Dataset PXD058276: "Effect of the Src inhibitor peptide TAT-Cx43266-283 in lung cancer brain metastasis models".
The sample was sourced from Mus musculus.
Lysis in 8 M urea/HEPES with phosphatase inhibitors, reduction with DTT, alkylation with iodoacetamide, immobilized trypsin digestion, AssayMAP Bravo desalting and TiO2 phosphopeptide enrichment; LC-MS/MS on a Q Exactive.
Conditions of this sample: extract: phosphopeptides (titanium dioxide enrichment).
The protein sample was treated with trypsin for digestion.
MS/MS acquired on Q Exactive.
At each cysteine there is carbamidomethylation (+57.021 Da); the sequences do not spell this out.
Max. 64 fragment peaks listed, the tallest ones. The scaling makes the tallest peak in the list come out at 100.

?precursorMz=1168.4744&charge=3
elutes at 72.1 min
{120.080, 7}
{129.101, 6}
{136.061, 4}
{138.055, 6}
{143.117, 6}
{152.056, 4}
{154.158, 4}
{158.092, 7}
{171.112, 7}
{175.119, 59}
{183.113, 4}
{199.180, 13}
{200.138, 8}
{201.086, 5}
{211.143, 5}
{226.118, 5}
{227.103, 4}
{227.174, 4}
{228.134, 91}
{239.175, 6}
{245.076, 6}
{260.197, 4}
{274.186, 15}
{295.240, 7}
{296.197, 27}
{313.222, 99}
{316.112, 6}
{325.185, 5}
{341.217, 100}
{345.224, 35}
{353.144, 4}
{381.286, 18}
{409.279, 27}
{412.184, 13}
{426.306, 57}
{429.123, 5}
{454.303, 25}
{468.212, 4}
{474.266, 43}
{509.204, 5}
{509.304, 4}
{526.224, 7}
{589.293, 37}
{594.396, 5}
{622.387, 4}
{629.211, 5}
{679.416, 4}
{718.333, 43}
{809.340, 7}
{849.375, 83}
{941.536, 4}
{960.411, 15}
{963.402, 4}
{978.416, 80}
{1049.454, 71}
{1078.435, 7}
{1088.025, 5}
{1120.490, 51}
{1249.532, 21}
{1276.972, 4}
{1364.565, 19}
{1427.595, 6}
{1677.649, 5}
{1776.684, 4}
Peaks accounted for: {"y_1 +R": 175.119, "y_2 +V": 274.186, "y_3 +A": 345.224, "y_4 +E": 474.266, "y_5 +D": 589.293, "y_6 +E": 718.333, "y_7 +M": 849.375, "y_8 +E": 978.416, "y_9 +A": 1049.454, "y_10 +A": 1120.490, "y_11 +E": 1249.532, "y_12 +D": 1364.565, "b_2 +LG": 171.112, "b_3 +G": 228.134, "b_4 +L": 341.217, "b_5 +L": 454.303, "b_7 +PA": 622.387, "b_8 +G": 679.416, "y_1-NH3": 158.092, "y_8-H2O": 960.411, "y_15-H3PO4": 1677.649, "a_2": 143.117, "a_3": 200.138, "a_4": 313.222, "a_5": 426.306, "a_7": 594.396, "int LL-CO": 199.180, "int EA": 201.086, "int LP": 211.143, "int PAG": 226.118, "int PE": 227.103, "int LL": 227.174, "int DE": 245.076, "int DEA": 316.112, "int PAGGE": 412.184, "int PAGGEN": 526.224}
Candidate: LGGLLPAGGENGPEAT(+79.97)DVS(+79.97)DEDEAAEMEDEAVR
Confidence: 0.99
Elemental formula: C136H217N37O65P2S; Theoretical neutral mass: 3502.4008 Da; Error: +0.2 ppm; Cleavages seen: 18 of 32; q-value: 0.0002; Source protein: 1-phosphatidylinositol 4,5-bisphosphate phosphodiesterase delta-1 (Plcd1, Q8R3B1); Taxon: Mus musculus; Neutral mass: 3502.401 Da; Stretches of unproven order: L1-G2, P6-A7, G9-E21